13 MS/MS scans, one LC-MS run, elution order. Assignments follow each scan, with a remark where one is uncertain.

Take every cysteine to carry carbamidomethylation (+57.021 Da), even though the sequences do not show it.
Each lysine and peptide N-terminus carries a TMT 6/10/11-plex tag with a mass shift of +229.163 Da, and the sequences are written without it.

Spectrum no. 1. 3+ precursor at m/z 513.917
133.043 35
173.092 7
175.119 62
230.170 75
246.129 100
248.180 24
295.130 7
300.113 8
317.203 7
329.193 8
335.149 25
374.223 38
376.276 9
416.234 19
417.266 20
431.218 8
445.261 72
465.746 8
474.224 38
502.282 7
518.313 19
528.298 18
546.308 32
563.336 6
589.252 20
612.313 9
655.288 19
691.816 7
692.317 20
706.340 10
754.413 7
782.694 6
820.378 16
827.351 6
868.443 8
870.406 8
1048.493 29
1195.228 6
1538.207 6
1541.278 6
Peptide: SGATCNLDCRR via the M+1 peak
Reliability: 99%
Bonds covered: 8 of 10 | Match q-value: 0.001
Peak annotations: imm C(cam) (133.043); internal AT (173.092); y1 (175.119); intact tag (230.170); y3^2+ (246.129); y4-NH3^2+ (295.130); b1 (317.203); b2 (374.223); a3 (417.266); b3 (445.261); y3-NH3 (474.224); a4 (518.313); b4-H2O (528.298); b4 (546.308); y4-NH3 (589.252); b5 (706.340); b6 (820.378); b8 (1048.493)

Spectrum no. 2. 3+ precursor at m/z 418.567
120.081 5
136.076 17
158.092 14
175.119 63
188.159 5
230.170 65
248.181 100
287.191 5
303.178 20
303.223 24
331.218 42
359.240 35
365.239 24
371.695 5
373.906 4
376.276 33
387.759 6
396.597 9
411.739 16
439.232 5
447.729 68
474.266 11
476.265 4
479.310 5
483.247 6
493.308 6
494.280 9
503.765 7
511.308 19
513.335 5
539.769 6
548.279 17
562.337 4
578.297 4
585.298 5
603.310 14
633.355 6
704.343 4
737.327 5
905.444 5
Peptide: TYREDALR via the M+1 peak
Reliability: 99%
Bonds covered: 7 of 7 | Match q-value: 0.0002
Peak annotations: imm Y (136.076); y1-NH3 (158.092); y1 (175.119); intact tag (230.170); a1 (303.223); b1 (331.218); y3 (359.240); y6-NH3^2+ (371.695); b5^2+ (447.729); y4 (474.266); b6^2+ (483.247); b2 (494.280); y5-H2O (585.298); y5 (603.310); b3-NH3 (633.355); y7-NH3 (905.444)

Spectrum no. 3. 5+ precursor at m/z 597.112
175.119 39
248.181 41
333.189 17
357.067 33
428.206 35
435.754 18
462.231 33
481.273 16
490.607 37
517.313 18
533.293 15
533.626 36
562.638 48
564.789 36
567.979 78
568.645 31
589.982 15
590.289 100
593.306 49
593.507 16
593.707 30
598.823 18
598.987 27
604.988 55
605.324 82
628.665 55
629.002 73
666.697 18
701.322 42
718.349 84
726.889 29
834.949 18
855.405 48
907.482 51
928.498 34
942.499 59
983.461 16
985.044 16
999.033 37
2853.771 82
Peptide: RLQQDRLNSEQSQALQHQQETGR via the M+2 peak
Reliability: 99%
Bonds covered: 12 of 22 | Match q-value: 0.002
Peak annotations: y1 (175.119); y3 (333.189); y7^2+ (428.206); b5^2+ (435.754); y4 (462.231); b10^3+ (490.607); b11^3+ (533.293); b11^3+ isotope (533.626); y5 (590.289); precursor-NH3^5+ (593.306); precursor-NH3^5+ isotope (593.507); precursor-NH3^5+ 2nd isotope (593.707); b13^3+ (604.988); b13^3+ isotope (605.324); b14^3+ (628.665); b14^3+ isotope (629.002); y6-NH3 (701.322); y6 (718.349); b10-NH3^2+ (726.889); y7 (855.405); b14^2+ (942.499); y8 (983.461); b15^2+ (999.033)

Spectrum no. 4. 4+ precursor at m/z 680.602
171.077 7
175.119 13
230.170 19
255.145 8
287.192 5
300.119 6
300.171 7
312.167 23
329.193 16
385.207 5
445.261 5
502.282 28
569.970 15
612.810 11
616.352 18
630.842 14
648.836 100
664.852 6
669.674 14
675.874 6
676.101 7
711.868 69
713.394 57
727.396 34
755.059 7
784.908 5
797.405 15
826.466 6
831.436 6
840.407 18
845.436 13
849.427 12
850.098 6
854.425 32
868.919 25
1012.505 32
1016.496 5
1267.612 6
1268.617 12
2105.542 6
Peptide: GASGPAGVRGPNGDAGRPGEPGLMGPR via the M+3 peak
Reliability: 85%
Competing matches: GASGPAGVRGPN[+0.9840]GDAGRPGEPGLMGPR via the M+2 peak (prob. 5%)
Bonds covered: 8 of 26 | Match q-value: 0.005
Peak annotations for the first candidate: y1 (175.119); intact tag (230.170); y2-NH3 (255.145); b1 (287.192); y3-NH3 (312.167); y3 (329.193); b3 (445.261); b4 (502.282); b14^2+ (711.868); b7 (727.396); b8 (826.466); b17-NH3^2+ (845.436)

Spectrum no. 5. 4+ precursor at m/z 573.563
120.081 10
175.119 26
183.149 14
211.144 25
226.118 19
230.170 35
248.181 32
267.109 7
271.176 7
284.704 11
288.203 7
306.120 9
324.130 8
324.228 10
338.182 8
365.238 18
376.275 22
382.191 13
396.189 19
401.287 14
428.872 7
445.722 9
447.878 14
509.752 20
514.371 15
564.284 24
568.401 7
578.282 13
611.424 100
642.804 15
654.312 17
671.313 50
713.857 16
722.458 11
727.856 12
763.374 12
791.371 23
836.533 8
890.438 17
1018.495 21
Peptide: YTCHVQHEGLPQPLILR via the M+1 peak
Reliability: 99%
Bonds covered: 13 of 16 | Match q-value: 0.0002
Peak annotations: y1 (175.119); internal LP-CO (183.149); internal LP (211.144); internal PQ (226.118); intact tag (230.170); internal HE (267.109); y2-NH3 (271.176); y2 (288.203); internal HEG-H2O (306.120); internal HEG (324.130); internal PLI (324.228); a1 (365.238); b4^2+ (396.189); y3 (401.287); b8^3+ (428.872); b5^2+ (445.722); b9^3+ (447.878); b6^2+ (509.752); y4 (514.371); b7^2+ (578.282); y5 (611.424); b8^2+ (642.804); b3 (654.312); b9^2+ (671.313); y6-NH3 (722.458); b10^2+ (727.856); a4 (763.374); b4 (791.371); y7 (836.533); b5 (890.438); b6 (1018.495)

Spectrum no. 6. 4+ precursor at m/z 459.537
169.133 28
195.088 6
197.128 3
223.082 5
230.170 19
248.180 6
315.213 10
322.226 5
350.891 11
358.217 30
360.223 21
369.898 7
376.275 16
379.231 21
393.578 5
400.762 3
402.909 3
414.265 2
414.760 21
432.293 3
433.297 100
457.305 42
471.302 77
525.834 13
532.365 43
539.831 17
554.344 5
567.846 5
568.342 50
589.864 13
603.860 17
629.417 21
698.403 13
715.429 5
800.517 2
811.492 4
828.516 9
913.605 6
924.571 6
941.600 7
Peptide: TLRDLIHGAPVGK
Reliability: 99%
Bonds covered: 9 of 12 | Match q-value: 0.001
Peak annotations: internal PV-CO (169.133); internal HG (195.088); internal PV (197.128); intact tag (230.170); y4^2+ (315.213); b4^2+ (358.217); b7^3+ (360.223); y1 (376.275); b8^3+ (379.231); b9^3+ (402.909); b5^2+ (414.760); y2 (433.297); b6^2+ (471.302); y3 (532.365); b7^2+ (539.831); b8^2+ (568.342); b9^2+ (603.860); y4 (629.417); b4-NH3 (698.403); b4 (715.429); a5 (800.517); b5-NH3 (811.492); b5 (828.516); a6 (913.605); b6-NH3 (924.571); b6 (941.600)

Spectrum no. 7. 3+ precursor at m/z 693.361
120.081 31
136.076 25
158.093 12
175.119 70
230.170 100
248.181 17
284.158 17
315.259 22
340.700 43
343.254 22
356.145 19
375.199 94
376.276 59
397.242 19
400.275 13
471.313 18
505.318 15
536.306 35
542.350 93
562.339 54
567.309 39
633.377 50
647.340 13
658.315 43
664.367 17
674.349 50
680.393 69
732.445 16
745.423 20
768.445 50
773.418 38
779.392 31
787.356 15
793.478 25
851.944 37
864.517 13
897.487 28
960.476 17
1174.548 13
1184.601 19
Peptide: LGCGGVLTFREPADAER via the M+1 peak
Reliability: 99%
Bonds covered: 8 of 16 | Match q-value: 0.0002
Peak annotations: imm F (120.081); y1-NH3 (158.093); y1 (175.119); intact tag (230.170); a1 (315.259); b1 (343.254); y3 (375.199); b2 (400.275); y6 (658.315); b5 (674.349); a6 (745.423); b6 (773.418); y7 (787.356); b14^2+ (851.944); y10-NH3 (1174.548)

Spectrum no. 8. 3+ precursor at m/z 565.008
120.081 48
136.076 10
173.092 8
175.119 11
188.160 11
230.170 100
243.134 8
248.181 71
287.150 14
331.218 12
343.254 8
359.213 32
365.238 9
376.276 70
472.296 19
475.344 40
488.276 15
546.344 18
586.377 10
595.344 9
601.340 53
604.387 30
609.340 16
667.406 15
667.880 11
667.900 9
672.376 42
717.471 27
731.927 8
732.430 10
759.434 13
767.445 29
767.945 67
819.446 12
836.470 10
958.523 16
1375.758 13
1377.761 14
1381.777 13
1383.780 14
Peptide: ELEAFRLEVK via the M+1 peak
Reliability: 99%
Bonds covered: 9 of 9 | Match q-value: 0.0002
Peak annotations: imm F (120.081); intact tag (230.170); internal LE (243.134); a1 (331.218); b1 (359.213); y1 (376.276); b2 (472.296); y2 (475.344); b6^2+ (488.276); y7^2+ (546.344); y3-H2O (586.377); b3 (601.340); y3 (604.387); b8^2+ (609.340); y9^2+ (667.406); b4 (672.376); y4 (717.471); b5 (819.446); b6-NH3 (958.523)

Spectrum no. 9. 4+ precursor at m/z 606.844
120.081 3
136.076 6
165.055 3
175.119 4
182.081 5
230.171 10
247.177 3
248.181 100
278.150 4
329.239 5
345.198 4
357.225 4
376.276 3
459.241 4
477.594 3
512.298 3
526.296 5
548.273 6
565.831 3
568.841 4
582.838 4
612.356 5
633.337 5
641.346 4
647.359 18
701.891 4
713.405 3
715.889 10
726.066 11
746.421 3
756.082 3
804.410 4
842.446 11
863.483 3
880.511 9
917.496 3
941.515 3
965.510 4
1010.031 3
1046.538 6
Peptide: DGKELEETAARM[+15.9949]EIK via the M+1 peak
Reliability: 50%
Peak annotations: intact tag (230.171); b1 (345.198); y1 (376.276); b6^2+ (565.831); y8^2+ (582.838); y9^2+ (647.359)

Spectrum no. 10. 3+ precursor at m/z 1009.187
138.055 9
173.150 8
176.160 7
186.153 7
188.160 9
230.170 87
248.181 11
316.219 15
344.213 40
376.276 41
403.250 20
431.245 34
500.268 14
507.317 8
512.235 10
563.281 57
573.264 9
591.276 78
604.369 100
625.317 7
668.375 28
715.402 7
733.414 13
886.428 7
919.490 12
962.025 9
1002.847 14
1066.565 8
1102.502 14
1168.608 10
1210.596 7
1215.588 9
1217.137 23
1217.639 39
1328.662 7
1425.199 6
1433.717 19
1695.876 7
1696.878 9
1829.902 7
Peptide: NSCPPTSELLGTSDRLFWEPMK via the M+2 peak
Reliability: 99%
Bonds covered: 15 of 21 | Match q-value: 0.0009
Peak annotations: intact tag (230.170); a1 (316.219); b1 (344.213); y1 (376.276); a2 (403.250); b2 (431.245); y2 (507.317); internal PPTSE (512.235); a3 (563.281); b3-H2O (573.264); b3 (591.276); y3 (604.369); internal PPTSEL (625.317); y8^2+ (668.375); y4-H2O (715.402); y4 (733.414); b6 (886.428); y5 (919.490); precursor-NH3^3+ (1002.847); y6 (1066.565); b8 (1102.502); y18^2+ (1168.608); b19^2+ (1210.596); b9 (1215.588); y19^2+ (1217.137); y19^2+ isotope (1217.639); b10 (1328.662); y12 (1695.876); y12 isotope (1696.878)

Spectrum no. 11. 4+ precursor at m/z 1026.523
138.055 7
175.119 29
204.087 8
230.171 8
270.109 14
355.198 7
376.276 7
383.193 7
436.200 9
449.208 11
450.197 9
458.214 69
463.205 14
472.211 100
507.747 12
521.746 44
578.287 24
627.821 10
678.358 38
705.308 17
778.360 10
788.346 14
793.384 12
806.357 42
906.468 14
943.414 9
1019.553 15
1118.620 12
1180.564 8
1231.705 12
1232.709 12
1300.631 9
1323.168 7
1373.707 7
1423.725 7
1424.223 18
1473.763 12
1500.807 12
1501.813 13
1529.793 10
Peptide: EEGCTHVIVTTACGSLREEIQPGDIVIIDQFIDR via the M+3 peak
Reliability: 90%
Bonds covered: 14 of 33 | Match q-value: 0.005
Peak annotations: y1 (175.119); intact tag (230.171); internal PGD (270.109); internal PGDI (383.193); b6-H2O^2+ (463.205); b6^2+ (472.211); b7^2+ (521.746); b8^2+ (578.287); b9^2+ (627.821); y5 (678.358); b4 (705.308); a5 (778.360); b5-H2O (788.346); y6 (793.384); b5 (806.357); y7 (906.468); b6 (943.414); y8 (1019.553); y9 (1118.620); y10 (1231.705); y10 isotope (1232.709); b21^2+ (1300.631); y25^2+ (1423.725); y25^2+ isotope (1424.223); y13 (1500.807); y13 isotope (1501.813); y27^2+ (1529.793)

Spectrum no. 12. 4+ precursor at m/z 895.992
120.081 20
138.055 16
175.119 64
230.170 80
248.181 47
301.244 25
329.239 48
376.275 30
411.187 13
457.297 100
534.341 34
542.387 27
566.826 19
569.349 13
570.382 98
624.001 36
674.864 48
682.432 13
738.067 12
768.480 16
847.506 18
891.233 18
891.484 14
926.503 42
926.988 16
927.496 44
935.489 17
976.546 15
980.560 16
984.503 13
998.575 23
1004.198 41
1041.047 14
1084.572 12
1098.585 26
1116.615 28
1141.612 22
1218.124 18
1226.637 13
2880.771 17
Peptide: VQLPTETLQELLDLHRDSEREAIEVFIR via the M+2 peak
Reliability: 75%
Competing matches: VQLPTETLQ[+0.9840]ELLDLHRDSEREAIEVFIR via the M+1 peak (prob. 15%)
Peak annotations for the first candidate: imm F (120.081); y1 (175.119); intact tag (230.170); a1 (301.244); b1 (329.239); b2 (457.297); y4 (534.341); a3 (542.387); y9^2+ (566.826); b3 (570.382); y15^3+ (624.001); y11^2+ (674.864); b5 (768.480); y7 (847.506); precursor-NH3^4+ (891.233); precursor-NH3^4+ isotope (891.484); y15-H2O^2+ (926.503); y15-NH3^2+ (926.988); y15-NH3^2+ isotope (927.496); y15^2+ (935.489); y8 (976.546); b15^2+ (980.560); y16-NH3^2+ (984.503); b7 (998.575); y17-NH3^2+ (1041.047)

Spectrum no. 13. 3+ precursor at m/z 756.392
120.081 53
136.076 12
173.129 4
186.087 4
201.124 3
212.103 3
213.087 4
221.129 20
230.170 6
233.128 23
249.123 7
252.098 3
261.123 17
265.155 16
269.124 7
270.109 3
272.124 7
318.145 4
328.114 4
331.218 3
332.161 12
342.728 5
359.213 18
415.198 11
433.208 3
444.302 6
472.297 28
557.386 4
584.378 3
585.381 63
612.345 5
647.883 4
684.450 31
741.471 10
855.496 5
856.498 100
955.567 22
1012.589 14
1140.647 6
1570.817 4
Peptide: EILVGDVGQTVDDPYATFV
Reliability: 99%
Bonds covered: 11 of 18 | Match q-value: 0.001
Peak annotations: imm F (120.081); imm Y (136.076); internal TV-CO (173.129); internal GQ (186.087); internal TV (201.124); internal DP (213.087); internal TF-CO (221.129); intact tag (230.170); internal PY-CO (233.128); internal TF (249.123); internal PY (261.123); y2 (265.155); internal VGD (272.124); internal DDP (328.114); a1 (331.218); internal PYA (332.161); b1 (359.213); internal PYAT (433.208); a2 (444.302); b2 (472.297); a3 (557.386); b3 (585.381); b4 (684.450); b5 (741.471); b6 (856.498); b7 (955.567); b8 (1012.589); b9 (1140.647); b13 (1570.817)

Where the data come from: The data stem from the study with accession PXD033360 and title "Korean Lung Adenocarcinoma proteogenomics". Organism: Homo sapiens. Digested with trypsin. The measurements used Q Exactive as the mass spectrometer and HCD for fragmentation.